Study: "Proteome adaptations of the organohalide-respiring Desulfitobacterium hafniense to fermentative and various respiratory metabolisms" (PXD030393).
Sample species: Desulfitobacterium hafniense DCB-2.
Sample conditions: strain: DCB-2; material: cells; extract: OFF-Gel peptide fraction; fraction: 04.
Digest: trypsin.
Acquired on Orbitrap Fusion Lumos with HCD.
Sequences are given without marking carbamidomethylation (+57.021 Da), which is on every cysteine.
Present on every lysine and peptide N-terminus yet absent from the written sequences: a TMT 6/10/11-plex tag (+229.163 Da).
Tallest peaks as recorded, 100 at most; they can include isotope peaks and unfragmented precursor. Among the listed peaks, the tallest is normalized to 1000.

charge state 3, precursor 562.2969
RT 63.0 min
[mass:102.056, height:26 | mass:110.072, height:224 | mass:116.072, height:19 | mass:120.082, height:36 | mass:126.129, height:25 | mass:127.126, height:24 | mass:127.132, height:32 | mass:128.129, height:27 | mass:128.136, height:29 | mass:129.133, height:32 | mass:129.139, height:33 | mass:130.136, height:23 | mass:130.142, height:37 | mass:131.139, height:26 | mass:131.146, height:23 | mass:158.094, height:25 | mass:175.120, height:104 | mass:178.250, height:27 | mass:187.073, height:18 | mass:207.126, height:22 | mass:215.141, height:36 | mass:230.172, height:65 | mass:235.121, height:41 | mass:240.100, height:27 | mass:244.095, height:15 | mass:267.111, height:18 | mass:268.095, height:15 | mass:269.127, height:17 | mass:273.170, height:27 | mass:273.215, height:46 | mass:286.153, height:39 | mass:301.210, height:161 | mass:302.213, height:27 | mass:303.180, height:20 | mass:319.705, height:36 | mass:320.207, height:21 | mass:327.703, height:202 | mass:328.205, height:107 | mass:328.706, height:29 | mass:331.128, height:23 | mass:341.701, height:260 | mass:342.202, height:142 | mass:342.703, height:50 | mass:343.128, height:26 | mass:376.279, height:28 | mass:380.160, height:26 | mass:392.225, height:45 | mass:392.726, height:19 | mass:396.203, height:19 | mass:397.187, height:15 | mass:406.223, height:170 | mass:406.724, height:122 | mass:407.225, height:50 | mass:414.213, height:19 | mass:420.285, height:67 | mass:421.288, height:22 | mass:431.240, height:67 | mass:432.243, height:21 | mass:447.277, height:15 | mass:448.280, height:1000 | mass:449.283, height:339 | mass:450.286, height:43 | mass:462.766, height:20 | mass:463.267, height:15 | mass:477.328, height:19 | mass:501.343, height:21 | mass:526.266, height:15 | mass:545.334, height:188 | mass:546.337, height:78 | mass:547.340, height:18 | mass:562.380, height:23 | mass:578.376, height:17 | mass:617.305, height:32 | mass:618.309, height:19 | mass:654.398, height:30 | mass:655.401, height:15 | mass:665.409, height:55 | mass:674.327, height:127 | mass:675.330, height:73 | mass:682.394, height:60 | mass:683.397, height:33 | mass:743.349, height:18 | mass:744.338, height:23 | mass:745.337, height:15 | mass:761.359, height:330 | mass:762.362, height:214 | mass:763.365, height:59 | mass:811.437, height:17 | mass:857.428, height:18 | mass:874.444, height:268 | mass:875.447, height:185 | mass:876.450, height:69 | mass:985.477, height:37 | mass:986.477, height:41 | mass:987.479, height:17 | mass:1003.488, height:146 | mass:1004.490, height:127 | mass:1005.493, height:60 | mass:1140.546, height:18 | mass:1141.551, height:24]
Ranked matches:
#1 AFPHELSGGEQQR [very strong]
Mass error: +9.3 ppm
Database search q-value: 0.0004
Protein: Cell division ATP-binding protein FtsE (ftsE, B8FYY5)
Location: 133-145
Protein's organism: Desulfitobacterium hafniense
Measured neutral mass: 1683.869 Da
Peak labels: 102.056 imm(E), 110.072 imm(H), 120.082 imm(F), 126.129 reporter, 127.126 reporter, 127.132 reporter, 128.129 reporter, 128.136 reporter, 129.133 reporter, 129.139 reporter, 130.136 reporter, 130.142 reporter, 131.139 reporter, 131.146 reporter, 158.094 y1-NH3+, 175.120 y1+, 187.073 internal GE, 207.126 internal PH-CO, 230.172 intact tag, 235.121 internal PH, 244.095 internal GGE, 267.111 internal HE, 273.215 a1+, 286.153 y2-NH3+, 301.210 b1+, 302.213 b1+ isotope, 303.180 y2+, 331.128 internal SGGE, 341.701 b4++, 342.202 b4++ isotope, 342.703 b4++ 2nd isotope, 406.223 b5++, 406.724 b5++ isotope, 407.225 b5++ 2nd isotope, 414.213 y3-NH3+, 420.285 a2+, 421.288 a2+ isotope, 431.240 y3+, 432.243 y3+ isotope, 448.280 b2+, 449.283 b2+ isotope, 450.286 b2+ 2nd isotope, 462.766 b6++, 463.267 b6++ isotope, 545.334 b3+, 546.337 b3+ isotope, 547.340 b3+ 2nd isotope, 617.305 y5+, 618.309 y5+ isotope, 654.398 a4+, 655.401 a4+ isotope, 674.327 y6+, 675.330 y6+ isotope, 682.394 b4+, 683.397 b4+ isotope, 743.349 y7-H2O+, 744.338 y7-NH3+, 745.337 y7-NH3+ isotope, 761.359 y7+, 762.362 y7+ isotope, 763.365 y7+ 2nd isotope, 811.437 b5+, 874.444 y8+, 875.447 y8+ isotope, 876.450 y8+ 2nd isotope, 985.477 y9-H2O+, 986.477 y9-H2O+ isotope, 987.479 y9-H2O+ 2nd isotope, 1003.488 y9+, 1004.490 y9+ isotope, 1005.493 y9+ 2nd isotope, 1140.546 y10+, 1141.551 y10+ isotope